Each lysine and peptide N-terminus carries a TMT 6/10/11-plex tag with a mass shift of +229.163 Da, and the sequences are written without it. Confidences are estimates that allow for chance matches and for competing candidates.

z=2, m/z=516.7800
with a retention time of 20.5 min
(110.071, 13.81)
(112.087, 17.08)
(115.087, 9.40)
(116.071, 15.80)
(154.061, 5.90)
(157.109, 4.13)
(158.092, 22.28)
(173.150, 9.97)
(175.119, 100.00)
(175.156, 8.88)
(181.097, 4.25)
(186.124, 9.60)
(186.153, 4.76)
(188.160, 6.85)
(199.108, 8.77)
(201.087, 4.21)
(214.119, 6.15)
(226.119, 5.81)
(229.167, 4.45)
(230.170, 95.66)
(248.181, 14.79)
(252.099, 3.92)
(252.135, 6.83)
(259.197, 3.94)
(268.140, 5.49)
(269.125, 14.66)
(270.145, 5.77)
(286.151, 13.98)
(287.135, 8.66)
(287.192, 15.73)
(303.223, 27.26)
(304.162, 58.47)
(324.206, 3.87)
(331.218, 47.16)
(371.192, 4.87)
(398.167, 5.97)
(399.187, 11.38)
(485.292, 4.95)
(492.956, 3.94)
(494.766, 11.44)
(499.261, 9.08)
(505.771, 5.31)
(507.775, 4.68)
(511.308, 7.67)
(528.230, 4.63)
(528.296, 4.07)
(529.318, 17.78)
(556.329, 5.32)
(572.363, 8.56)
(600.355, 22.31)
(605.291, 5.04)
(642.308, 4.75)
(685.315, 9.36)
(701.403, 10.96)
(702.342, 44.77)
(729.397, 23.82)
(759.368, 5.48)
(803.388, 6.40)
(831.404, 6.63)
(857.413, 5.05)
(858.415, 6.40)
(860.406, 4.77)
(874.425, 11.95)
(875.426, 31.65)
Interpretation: TPTAEER (99%)
Precursor error: +0.4 ppm | Matched intensity: 66% | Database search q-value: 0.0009 | Source protein: Alpha-ketoglutarate-dependent dioxygenase FTO (FTO, Q9C0B1) | Species: Homo sapiens | Order not shown by the fragments: none
Explained peaks: 112.087 is immonium R-NH3 | 157.109 is y1-H2O | 158.092 is y1-NH3 | 175.119 is y1 | 181.097 is int(PT-H2O) | 199.108 is int(PT) | 201.087 is int(AE) | 230.170 is whole tag | 252.135 is int(PTA-H2O) | 270.145 is int(PTA) | 286.151 is y2-H2O | 287.135 is y2-NH3 | 303.223 is a1 | 304.162 is y2 | 331.218 is b1 | 399.187 is int(PTAE) | 507.775 is parent-H2O^2 | 511.308 is b3-H2O | 528.230 is int(PTAEE) | 529.318 is b3 | 572.363 is a4 | 600.355 is b4 | 605.291 is y5 | 685.315 is y6-NH3 | 701.403 is a5 | 702.342 is y6 | 729.397 is b5

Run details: Species of origin: Homo sapiens. Sample details: strain: HUDEP2; material: cells; mixed conditions: wild type and HBB knockout. The enzyme used for digestion was trypsin. Run on LTQ Orbitrap, fragmented with HCD.